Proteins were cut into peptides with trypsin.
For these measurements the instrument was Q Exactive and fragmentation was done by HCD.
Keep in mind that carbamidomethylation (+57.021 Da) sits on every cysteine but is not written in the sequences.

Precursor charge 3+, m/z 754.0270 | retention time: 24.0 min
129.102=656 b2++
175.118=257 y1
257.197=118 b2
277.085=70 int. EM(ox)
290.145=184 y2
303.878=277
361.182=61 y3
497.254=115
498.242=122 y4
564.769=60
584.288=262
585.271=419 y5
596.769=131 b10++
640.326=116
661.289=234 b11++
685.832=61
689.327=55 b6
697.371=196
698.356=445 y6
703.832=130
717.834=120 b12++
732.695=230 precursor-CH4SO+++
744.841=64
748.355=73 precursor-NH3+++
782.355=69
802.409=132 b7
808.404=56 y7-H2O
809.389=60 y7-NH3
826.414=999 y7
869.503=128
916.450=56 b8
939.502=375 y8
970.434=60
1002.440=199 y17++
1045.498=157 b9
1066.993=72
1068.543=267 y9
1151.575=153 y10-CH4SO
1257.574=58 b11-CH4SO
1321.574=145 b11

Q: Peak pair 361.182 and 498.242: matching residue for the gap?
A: The spacing comes out at 137.060. That corresponds to histidine (H), residue mass 137.059.

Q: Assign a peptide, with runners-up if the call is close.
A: KKMEGDLNEM(ox)EIQLSHAN(deam)R
Confidence: firm